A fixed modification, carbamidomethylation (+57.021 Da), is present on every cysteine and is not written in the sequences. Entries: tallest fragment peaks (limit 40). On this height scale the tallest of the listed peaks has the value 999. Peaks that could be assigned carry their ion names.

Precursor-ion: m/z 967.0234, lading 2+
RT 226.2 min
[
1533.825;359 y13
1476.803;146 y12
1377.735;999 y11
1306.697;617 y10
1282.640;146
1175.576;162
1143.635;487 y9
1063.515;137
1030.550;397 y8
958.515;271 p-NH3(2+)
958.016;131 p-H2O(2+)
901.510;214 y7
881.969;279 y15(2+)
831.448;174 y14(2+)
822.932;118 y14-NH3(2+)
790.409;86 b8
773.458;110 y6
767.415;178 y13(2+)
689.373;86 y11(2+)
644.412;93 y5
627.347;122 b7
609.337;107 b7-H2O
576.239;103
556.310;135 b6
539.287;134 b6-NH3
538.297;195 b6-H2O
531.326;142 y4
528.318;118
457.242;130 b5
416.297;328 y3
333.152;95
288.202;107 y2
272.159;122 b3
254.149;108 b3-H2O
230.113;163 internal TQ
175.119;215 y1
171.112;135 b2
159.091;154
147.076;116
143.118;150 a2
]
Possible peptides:
* GLTQGVAYLEQEIDKLR (prob. 99%)
Modified residues: none
Chemical formula: C85H141N23O28
Calculated mass: 1932.0316 Da
Error: +0.3 ppm
Bonds covered: 15 of 16
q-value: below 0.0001
Order taken from the database: G1-L2

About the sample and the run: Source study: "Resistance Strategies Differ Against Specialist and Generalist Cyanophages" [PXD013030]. The proteins had been digested by trypsin. MS/MS on Q Exactive, fragmentation by HCD.